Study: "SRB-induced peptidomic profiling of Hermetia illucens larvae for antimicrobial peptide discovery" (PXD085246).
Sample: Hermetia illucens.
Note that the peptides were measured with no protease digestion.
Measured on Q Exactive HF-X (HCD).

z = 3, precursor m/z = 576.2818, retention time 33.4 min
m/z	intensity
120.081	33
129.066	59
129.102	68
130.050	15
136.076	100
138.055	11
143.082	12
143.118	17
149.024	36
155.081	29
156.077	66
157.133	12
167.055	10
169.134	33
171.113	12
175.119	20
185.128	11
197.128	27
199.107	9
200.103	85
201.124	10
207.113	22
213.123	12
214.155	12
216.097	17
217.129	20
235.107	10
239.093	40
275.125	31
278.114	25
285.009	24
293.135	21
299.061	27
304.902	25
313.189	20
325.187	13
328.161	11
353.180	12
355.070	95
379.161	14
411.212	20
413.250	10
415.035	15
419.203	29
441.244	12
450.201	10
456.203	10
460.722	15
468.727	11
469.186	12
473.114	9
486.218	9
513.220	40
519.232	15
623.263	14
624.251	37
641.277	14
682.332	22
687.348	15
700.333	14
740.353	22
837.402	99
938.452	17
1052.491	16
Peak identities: b2 = 129.066; imm(Y) = 136.076; internal AA = 143.082; y1 = 156.077; internal LA-CO = 157.133; internal PV-CO = 169.134; internal TP-CO = 171.113; internal LA = 185.128; internal PV = 197.128; internal TP = 199.107; b3 = 200.103; internal AY-CO = 207.113; internal NT = 216.097; internal AY = 235.107; y2-H2O = 275.125; internal YN = 278.114; y2 = 293.135; internal AQL = 313.189; internal PVQ = 325.187; b4 = 328.161; internal YNT = 379.161; a5 = 413.250; y7^2+ = 419.203; b5 = 441.244; internal AYNT = 450.201; y3 = 456.203; y8-H2O^2+ = 460.722; y4 = 513.220; y5-NH3 = 624.251; y5 = 641.277; internal PVQGYH = 682.332; y12^2+ = 700.333; y6 = 740.353; y7 = 837.402; y8 = 938.452; y9 = 1052.491
Best hit: GAAQLAYNTPVQGYHH (99%)
Calculated monoisotopic mass: 1725.8223 Da | Precursor error: +0.7 ppm | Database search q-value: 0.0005 | From protein: Cuticle protein (HERILL_LOCUS9269, A0A7R8YUS2) | Residues: 302-317 | Species: Hermetia illucens